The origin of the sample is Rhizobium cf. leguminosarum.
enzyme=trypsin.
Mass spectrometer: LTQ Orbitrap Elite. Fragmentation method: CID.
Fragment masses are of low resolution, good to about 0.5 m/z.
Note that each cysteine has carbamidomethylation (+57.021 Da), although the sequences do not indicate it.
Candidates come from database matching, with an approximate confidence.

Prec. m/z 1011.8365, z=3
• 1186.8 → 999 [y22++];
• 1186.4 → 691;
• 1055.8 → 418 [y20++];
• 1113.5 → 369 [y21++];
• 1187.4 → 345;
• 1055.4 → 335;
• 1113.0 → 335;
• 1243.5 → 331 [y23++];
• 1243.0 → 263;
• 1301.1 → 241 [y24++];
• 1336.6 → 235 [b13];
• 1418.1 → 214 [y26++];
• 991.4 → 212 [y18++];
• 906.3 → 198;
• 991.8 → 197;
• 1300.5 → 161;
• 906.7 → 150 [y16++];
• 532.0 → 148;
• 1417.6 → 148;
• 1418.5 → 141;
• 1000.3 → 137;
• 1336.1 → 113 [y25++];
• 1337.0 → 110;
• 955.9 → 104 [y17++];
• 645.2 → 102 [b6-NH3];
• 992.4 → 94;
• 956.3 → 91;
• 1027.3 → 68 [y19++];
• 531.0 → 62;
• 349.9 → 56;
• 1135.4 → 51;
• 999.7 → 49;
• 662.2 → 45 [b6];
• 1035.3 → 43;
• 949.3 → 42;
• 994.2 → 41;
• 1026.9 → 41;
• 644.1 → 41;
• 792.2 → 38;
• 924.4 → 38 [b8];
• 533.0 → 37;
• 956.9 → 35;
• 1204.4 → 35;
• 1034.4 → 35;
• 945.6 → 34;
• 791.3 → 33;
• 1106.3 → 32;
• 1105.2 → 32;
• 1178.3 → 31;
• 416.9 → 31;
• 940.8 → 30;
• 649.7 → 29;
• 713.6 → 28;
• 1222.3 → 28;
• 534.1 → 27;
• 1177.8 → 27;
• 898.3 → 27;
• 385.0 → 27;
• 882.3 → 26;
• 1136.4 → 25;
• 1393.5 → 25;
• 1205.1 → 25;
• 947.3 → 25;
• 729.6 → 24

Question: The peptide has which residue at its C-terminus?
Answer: R, arginine.

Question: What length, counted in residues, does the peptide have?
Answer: A total of 28 residues.

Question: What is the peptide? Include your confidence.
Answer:
#1 QAYADIFDGAAVNSALQYSVSEGYKPLR (99%)

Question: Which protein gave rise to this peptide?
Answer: GntR family transcriptional regulator (A4U53_35450, A0A179BA39, Rhizobium leguminosarum), residues 52 to 79 (not unique: other genes encoding it, 14).